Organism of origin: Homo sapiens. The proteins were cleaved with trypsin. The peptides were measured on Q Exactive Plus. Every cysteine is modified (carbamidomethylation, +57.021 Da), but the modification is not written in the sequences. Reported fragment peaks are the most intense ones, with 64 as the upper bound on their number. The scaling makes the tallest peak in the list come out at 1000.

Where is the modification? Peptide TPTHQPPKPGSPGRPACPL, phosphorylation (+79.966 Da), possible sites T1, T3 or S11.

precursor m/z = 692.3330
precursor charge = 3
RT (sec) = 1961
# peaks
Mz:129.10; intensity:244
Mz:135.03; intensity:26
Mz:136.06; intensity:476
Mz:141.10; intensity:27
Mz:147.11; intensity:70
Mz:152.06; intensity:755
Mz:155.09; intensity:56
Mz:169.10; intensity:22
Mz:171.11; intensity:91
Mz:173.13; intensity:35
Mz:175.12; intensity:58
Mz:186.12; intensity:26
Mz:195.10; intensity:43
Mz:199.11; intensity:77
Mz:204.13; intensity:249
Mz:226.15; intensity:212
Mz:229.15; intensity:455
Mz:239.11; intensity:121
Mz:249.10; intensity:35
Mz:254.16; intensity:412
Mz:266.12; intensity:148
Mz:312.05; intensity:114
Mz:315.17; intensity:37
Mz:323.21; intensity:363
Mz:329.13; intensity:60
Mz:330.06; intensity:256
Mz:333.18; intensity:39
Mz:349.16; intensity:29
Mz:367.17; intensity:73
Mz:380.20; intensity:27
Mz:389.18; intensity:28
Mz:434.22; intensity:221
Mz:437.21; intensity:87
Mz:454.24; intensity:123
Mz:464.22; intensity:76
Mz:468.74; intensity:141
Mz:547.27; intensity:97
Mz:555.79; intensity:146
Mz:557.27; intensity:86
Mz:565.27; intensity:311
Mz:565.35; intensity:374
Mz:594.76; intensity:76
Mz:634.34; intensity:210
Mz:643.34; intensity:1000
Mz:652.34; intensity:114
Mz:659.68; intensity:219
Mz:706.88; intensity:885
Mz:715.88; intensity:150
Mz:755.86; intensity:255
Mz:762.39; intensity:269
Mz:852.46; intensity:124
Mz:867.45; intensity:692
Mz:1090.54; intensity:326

Agreement with b4 at 437.21, b5 at 565.27 and y14++ at 755.86 is found for S11 but not for T3. With the modification on S11 there is a fit to b4 at 437.21, b5 at 565.27 and y14++ at 755.86; with it on T1 there is not. The site of modification is S11; the peptide is TPTHQPPKPGS[Phospho]PGRPACPL.

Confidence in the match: high, 99%
Peak identities:
a2: 171.11
b2: 199.11
y2: 229.15
internal PPK: 323.21
internal PAC: 329.13
internal THQ-H2O: 349.16
internal THQ: 367.17
b7++: 380.20
y3: 389.18
y8++: 434.22
b4: 437.21
internal PTHQ: 464.22
y9-H3PO4++: 468.74
b5-H2O: 547.27
b11-H3PO4++: 555.79
y5: 557.27
b5: 565.27
y11++: 594.76
precursor-H3PO4+++: 659.68
y14-H3PO4++: 706.88
y14++: 755.86
y8: 867.45
y11-H3PO4: 1090.54